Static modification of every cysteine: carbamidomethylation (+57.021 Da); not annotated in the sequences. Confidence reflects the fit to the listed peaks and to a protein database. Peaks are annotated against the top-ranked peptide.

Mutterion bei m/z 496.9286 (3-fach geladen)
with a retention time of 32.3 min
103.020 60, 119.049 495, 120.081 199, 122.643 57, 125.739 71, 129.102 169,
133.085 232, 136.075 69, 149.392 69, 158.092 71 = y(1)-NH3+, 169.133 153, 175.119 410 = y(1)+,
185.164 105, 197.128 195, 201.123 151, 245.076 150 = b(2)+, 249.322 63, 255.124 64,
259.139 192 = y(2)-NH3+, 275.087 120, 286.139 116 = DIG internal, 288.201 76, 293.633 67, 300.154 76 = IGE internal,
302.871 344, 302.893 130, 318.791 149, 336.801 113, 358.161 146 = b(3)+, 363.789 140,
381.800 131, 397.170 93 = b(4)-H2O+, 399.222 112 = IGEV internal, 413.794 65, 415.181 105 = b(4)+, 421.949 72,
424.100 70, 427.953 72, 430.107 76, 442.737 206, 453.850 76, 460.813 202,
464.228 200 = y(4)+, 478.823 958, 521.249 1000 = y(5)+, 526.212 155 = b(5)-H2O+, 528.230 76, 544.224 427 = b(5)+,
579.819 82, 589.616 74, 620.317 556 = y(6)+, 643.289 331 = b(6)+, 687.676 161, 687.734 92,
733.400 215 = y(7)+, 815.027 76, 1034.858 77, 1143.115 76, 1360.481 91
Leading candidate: (ac)-SDIGEVILVGGMTR
Match probability: 90%
Modified residues: acetylation on the N-terminus | Elemental formula: C63H109N17O22S | Theoretical neutral mass: 1487.7654 Da | Precursor error: -0.9 ppm | Bonds covered: 10 of 13 | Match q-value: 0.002 | Species: Mus musculus | Observed mass: 1487.764 Da | Order not fixed by the main ion series: S1-D2, G11-T13

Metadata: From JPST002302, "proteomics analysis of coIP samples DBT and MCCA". Sample source (organism): Mus musculus. Experimental condition: genotype: wild type; treatment: IgG control pull-down. Proteins were digested with trypsin. Tandem mass spectra were obtained on Q Exactive by means of HCD fragmentation.